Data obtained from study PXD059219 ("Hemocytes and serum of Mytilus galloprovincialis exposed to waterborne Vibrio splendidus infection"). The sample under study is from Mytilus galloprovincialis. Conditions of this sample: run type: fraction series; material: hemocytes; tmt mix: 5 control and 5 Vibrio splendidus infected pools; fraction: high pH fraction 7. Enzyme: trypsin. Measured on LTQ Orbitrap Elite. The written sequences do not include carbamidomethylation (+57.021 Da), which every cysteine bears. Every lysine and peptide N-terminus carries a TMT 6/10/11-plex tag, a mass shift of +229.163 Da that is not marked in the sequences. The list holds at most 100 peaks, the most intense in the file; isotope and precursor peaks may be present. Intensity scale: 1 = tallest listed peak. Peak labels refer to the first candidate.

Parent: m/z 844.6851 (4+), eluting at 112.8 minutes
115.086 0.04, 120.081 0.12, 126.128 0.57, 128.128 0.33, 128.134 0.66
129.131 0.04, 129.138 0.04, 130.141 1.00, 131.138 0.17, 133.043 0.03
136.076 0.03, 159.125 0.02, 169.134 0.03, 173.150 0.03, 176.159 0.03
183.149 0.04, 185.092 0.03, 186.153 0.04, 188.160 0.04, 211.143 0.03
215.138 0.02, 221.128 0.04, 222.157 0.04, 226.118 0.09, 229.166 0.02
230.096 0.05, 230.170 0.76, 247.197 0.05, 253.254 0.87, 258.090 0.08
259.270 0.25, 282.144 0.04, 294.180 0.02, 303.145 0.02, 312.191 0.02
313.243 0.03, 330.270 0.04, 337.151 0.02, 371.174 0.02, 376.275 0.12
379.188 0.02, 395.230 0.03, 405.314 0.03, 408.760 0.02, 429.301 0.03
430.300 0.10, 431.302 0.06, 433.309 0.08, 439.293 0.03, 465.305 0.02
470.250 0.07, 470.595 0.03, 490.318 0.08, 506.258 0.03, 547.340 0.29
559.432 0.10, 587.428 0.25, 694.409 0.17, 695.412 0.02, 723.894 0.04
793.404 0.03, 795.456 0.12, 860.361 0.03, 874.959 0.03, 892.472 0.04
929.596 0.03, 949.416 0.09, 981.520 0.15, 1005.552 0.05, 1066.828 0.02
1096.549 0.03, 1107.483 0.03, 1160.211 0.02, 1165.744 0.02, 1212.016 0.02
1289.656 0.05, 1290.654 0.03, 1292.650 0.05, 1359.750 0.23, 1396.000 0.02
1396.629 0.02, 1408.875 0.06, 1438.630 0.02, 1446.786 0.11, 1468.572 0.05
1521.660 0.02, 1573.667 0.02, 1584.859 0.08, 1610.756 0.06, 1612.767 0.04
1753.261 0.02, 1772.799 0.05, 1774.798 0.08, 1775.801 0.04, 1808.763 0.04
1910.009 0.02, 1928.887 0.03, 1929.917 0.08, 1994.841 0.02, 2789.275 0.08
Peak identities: Imm-F = 120.081, reporter ion = 126.128, reporter ion = 128.128, reporter ion = 128.134, reporter ion = 129.131, reporter ion = 129.138, reporter ion = 130.141, reporter ion = 131.138, Imm-C(cam) = 133.043, Imm-Y = 136.076, whole tag = 230.170, PCI internal = 371.174, y1 = 376.275, y2 = 490.318, y3 = 547.340, a1 = 559.432, b1 = 587.428, y4 = 694.409, y4 isotope = 695.412, b8++ = 723.894, y5 = 795.456, b10-NH3++ = 874.959, y7 = 981.520, y8 = 1096.549, y11-H2O = 1396.629, b8 = 1446.786, y13 = 1610.756, y15 = 1929.917, y22 = 2789.275
ID: KPCICTLDYRPVCGTN[+0.9840]GETFGNK (prob. 0.90)
Calculated monoisotopic mass: 3374.7030 Da; Intensity explained: 58%; Cleavages seen: 10 of 22; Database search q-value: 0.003; From protein: Agrin (MGAL_10B025405, A0A8B6BVN2); Position in protein: 381-403; Precursor neutral mass: 3374.711 Da